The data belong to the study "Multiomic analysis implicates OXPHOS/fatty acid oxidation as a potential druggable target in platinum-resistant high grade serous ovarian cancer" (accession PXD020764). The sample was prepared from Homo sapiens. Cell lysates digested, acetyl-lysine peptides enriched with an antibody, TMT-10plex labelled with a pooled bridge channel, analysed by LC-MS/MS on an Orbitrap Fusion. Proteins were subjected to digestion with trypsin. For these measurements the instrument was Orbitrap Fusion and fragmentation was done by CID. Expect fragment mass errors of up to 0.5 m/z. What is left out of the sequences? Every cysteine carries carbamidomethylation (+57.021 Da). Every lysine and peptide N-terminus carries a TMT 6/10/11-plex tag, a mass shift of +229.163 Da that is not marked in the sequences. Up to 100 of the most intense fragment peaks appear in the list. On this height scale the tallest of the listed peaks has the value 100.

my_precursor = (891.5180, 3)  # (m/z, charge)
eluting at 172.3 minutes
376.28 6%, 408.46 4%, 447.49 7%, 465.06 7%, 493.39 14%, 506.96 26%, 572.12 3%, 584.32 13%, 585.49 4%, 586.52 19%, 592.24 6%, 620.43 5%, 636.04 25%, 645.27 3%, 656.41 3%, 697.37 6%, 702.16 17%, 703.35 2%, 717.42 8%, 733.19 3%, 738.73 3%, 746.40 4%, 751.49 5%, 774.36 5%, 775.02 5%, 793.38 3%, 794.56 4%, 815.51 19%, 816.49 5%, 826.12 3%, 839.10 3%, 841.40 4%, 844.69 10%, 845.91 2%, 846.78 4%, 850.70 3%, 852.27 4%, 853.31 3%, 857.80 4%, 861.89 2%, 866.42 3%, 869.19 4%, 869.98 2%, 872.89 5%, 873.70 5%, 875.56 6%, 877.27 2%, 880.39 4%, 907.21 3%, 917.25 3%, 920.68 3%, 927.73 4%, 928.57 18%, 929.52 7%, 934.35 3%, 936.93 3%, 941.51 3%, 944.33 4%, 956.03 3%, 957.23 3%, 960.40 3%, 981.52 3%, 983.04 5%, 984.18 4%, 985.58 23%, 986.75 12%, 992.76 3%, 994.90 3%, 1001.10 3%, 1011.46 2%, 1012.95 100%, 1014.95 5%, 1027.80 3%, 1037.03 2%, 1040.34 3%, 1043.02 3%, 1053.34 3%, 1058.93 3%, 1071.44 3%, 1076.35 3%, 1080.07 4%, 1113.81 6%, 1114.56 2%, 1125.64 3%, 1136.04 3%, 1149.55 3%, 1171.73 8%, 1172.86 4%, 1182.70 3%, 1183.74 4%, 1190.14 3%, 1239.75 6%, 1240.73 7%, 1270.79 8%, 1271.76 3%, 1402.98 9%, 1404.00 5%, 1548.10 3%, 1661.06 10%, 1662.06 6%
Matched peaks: y1+ = 376.28 | y2+ = 447.49 | b9++ = 493.39 | y7++ = 506.96 | y3+ = 584.32 | y3+ 13C = 585.49 | b10++ = 586.52 | b11++ = 636.04 | b5+ = 645.27 | y4+ = 697.37 | y11++ = 702.16 | y12++ = 751.49 | b7+ = 815.51 | b7+ 13C = 816.49 | y5+ or y13++ = 844.69 | b8+ = 928.57 | b9+ = 985.58 | b9+ 13C = 986.75 | y7+ = 1012.95 | y8+ = 1125.64 | b10+ or y21++ = 1171.73 | y9+ = 1182.70 | y10+ = 1239.75 | b11+ = 1270.79 | b11+ 13C = 1271.76 | y11+ = 1402.98 | y11+ 13C = 1404.00 | b15+ = 1661.06 | b15+ 13C = 1662.06
Potential peptides:
1) TAATAGIIGWVYGGIPAFIHAK, 0.99
Modifications: only the fixed ones
Chemical formula: C122[13C]8H200N28[15N]2O30
Mass error: +2.5 ppm
Explained intensity: 60%
Cleavages seen: 14 of 21
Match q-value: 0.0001
Organism: Homo sapiens
Observed mass: 2671.532 Da
Order not shown by the fragments: T1-A5, G6-I7, P16-F18